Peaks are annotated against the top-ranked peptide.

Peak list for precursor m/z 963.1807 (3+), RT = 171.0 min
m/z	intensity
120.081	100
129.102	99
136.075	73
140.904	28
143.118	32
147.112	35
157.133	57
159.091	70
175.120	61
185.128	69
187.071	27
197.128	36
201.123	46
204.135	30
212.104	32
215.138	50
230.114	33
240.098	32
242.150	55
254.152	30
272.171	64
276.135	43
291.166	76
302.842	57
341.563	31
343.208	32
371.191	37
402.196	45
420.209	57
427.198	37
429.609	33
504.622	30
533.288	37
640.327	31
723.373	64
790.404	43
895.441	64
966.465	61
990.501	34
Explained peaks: 147.112: y1 +K, 204.135: y2 +G, 291.166: y3 +S, 420.209: y4 +E, 533.288: y5 +L, 790.404: y7 +EQ, 990.501: y9 +SI, 185.128: b2 +IA, 129.102: y1-H2O, 402.196: y4-H2O, 157.133: a2, 212.104: internal-AGT-H2O, 230.114: internal-AGT, 242.150: internal-ALG, 371.191: internal-IEQ
Top hit: IALGLTQSELATLAGTTQQSIEQLESGK (90%)
Modified residues: none
Elemental formula: C123H211N33O46
Theoretical neutral mass: 2886.5186 Da
Precursor mass error: +0.6 ppm
Intensity explained: 40%
Bond coverage: 8 of 27
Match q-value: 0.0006
From protein: Regulatory protein (PMI1536, B4EXW9)
Protein positions: 12-39
Order not shown by the fragments: I1-A2, L3-Q19, S20-I21, E22-Q23

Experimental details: Organisms in this study: Candida albicans and Proteus mirabilis HI4320. Conditions of this sample: strain: HI4320; medium: KBM cell culture medium; treatment: none (unconditioned medium); time: 5 h. Protein cleavage by trypsin. Instrument = Q Exactive HF.